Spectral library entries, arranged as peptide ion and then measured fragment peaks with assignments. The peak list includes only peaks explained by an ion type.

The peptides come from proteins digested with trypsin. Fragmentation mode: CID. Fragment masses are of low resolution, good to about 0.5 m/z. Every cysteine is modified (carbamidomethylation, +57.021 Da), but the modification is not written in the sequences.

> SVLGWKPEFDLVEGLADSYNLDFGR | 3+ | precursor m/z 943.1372
[379.19,417] "y3"
[494.16,768] "y4"
[495.17,206] "y4 isotope"
[607.19,270] "y5"
[671.16,172] "b6"
[721.24,611] "y6"
[722.31,307] "y6 isotope"
[750.95,169] "b13(2+)"
[779.15,301] "b14(2+)"
[827.07,171] "b15-H2O(2+)"
[835.34,531] "y15(2+)"
[862.49,239] "b16-H2O(2+)"
[871.46,584] "b16(2+)"
[884.32,487] "y7"
[885.35,297] "y7 isotope"
[929.06,337] "b17(2+)"
[971.38,332] "y8"
[972.52,599] "b18(2+)"
[1044.95,292] "b19-H2O(2+)"
[1054.50,311] "b19(2+)"
[1086.34,835] "y9"
[1087.38,500] "y9 isotope"
[1110.82,192] "b20(2+)"
[1140.49,185] "y10-NH3"
[1141.38,193] "b10-H2O"
[1157.35,394] "y10"
[1167.62,999] "b21(2+)"
[1225.25,909] "b22(2+)"
[1298.70,617] "b23(2+)"
[1327.51,219] "y12"
Match confidence: very strong